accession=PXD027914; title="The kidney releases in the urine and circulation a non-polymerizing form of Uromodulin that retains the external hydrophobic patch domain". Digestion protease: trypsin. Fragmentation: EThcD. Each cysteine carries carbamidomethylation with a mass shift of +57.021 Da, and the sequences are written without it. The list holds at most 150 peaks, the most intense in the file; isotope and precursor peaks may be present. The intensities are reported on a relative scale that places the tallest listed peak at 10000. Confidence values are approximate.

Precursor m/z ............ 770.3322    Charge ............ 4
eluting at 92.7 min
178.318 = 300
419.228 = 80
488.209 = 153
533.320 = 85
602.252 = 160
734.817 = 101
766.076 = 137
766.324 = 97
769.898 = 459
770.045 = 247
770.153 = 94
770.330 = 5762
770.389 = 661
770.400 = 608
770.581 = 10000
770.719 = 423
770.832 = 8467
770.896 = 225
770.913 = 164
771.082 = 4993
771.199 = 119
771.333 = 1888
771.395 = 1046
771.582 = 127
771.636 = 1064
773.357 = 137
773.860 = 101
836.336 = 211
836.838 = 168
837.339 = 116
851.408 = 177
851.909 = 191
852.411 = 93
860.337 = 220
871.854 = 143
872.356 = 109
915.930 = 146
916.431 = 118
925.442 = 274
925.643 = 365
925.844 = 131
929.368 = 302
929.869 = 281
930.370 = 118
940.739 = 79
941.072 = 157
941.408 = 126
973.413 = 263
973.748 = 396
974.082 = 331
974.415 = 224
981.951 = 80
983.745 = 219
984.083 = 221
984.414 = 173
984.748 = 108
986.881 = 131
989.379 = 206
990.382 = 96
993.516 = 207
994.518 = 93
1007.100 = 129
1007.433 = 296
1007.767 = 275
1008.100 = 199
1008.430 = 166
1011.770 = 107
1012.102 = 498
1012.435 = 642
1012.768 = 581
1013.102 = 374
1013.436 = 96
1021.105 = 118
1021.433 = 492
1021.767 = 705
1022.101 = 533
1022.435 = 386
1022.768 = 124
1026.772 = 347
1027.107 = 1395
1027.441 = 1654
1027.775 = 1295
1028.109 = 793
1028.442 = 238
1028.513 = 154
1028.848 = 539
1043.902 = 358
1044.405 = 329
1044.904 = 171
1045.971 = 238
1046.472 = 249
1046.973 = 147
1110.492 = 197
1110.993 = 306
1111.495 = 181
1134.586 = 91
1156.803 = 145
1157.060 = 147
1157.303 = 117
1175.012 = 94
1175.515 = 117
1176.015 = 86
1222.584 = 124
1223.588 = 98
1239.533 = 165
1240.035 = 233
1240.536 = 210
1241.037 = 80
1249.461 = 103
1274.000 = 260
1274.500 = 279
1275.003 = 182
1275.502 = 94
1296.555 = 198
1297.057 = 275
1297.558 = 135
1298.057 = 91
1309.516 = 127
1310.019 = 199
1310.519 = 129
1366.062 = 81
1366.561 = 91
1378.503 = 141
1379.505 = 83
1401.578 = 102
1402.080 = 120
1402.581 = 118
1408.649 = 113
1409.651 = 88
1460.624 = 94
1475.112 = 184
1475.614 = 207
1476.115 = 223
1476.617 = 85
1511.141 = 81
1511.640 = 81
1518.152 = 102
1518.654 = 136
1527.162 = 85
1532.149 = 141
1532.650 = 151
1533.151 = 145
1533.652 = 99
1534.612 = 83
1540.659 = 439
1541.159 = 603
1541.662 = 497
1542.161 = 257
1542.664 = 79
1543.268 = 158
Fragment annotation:
770.581,parent++++ M+1
770.832,parent++++ M+2
770.330,parent++++
771.082,parent++++ M+3
973.748,z25+++ M+1
1043.902,c18++
1026.772,parent+++
974.082,z25+++ M+2
1044.405,c18++ M+1
1110.993,z19++ M+1
929.368,c16++
929.869,c16++ M+1
1274.500,c22++ M+1
1297.057,z22++ M+1
973.413,z25+++
1274.000,c22++
1046.472,z18++ M+1
1045.971,z18++
1240.035,z21++ M+1
974.415,z25+++ M+3
1476.115,c26++ M+2
984.083,c26+++ M+1
860.337,c8
983.745,c26+++
836.336,c14++
1240.536,z21++ M+2
993.516,z9
1475.614,c26++ M+1
989.379,c9
1310.019,c23++ M+1
1296.555,z22++
1110.492,z19++
851.909,z15++ M+1
1475.112,c26++
1275.003,c22++ M+2
1111.495,z19++ M+2
851.408,z15++
984.414,c26+++ M+2
1044.904,c18++ M+2
836.838,c14++ M+1
1239.533,z21++
602.252,c6
941.072,y24+++ M+1
488.209,c5
1046.973,z18++ M+2
915.930,z16++
871.854,c15++
1378.503,c12
773.357,z14++
766.076,parent-NH3++++
1297.558,z22++ M+2
986.881,c17++
1310.519,c23++ M+2
1309.516,c23++
941.408,y24+++ M+2
1222.584,z11
1402.080,c25++ M+1
916.431,z16++ M+1
1402.581,c25++ M+2
930.370,c16++ M+2
1175.515,z20++ M+1
837.339,c14++ M+2
1408.649,z13
872.356,c15++ M+1
984.748,c26+++ M+3
1249.461,c11
1401.578,c25++
773.860,z14++ M+1
1223.588,z11+H
766.324,parent-NH3++++ M+1
990.382,c9 M+1
1175.012,z20++
1275.502,c22++ M+3
994.518,z9+H
852.411,z15++ M+2
1366.561,c24++ M+1
1298.057,z22++ M+3
1409.651,z13+H
1176.015,z20++ M+2
1476.617,c26++ M+3
533.320,z5
1379.505,c12 M+1
1366.062,c24++
1241.037,z21++ M+3
940.739,y24+++
Peptide matches:
- GSNPDNEEEEMERHADDNEP(ox)FAALAFK, high, 99%
Mods: oxidation on P20; Chemical formula: C128H188N36O51S; Calculated mass: 3077.2945 Da; Error: +1.7 ppm; Share of listed intensity explained: 64%; Cleavages seen: 20 of 26; Observed mass: 3077.300 Da; Residues whose order the peaks leave open: G1-S2, P4-D5, E10-M11, E19-A22